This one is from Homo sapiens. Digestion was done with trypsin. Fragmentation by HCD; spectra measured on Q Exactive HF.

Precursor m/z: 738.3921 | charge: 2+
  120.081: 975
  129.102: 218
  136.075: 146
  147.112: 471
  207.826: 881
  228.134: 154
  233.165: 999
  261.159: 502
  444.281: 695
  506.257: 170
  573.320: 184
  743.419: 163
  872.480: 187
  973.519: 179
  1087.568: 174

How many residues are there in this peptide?
Number of residues: 13.

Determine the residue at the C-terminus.
Lysine [K].

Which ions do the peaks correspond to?
immonium F (120.081), y1-H2O (129.102), y1 (147.112), a2 (233.165), b2 (261.159), y4 (444.281), y5 (573.320), y7 (743.419), y8 (872.480), y9 (973.519), y10 (1087.568)

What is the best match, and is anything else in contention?
FLQNTEGIEPTVK
Reliability: 99%

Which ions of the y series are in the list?
y1, y4, y5, y7, y8, y9 and y10.

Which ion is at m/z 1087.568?
The annotation at m/z 1087.568 is y10, which stands for the last 10 residues (NTEGIEPTVK), charge 1+.

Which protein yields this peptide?
Dynein axonemal heavy chain 9 (DNAH9, Q9NYC9), residues 2996 to 3008.